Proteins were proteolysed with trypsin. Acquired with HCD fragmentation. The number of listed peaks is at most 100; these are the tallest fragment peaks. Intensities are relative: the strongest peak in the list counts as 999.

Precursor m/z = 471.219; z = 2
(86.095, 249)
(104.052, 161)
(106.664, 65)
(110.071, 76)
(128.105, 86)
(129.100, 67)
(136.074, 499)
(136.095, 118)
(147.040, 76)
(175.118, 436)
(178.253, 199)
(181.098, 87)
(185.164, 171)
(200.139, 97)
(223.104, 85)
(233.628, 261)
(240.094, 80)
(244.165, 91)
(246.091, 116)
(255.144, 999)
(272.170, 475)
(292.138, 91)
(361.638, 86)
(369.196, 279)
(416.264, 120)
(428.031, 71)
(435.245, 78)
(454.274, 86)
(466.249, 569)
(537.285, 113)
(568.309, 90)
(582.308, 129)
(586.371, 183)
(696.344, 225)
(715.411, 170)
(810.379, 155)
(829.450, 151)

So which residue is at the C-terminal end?
It is arginine (R).

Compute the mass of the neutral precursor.
In daltons, 940.423, from (m/z − 1.00728) × 2.

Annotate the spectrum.
175.118 y1
272.170 y2
582.308 y4
696.344 y5
810.379 y6
246.091 b2
255.144 y2-NH3
104.052 imm(M)
136.074 imm(Y)

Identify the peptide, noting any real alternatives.
MNNFYPR, high

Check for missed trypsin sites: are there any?
There are none.

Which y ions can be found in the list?
y1, y2, y4, y5 and y6.

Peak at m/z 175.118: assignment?
m/z 175.118, ion y1, the last residue (R), charge 1+.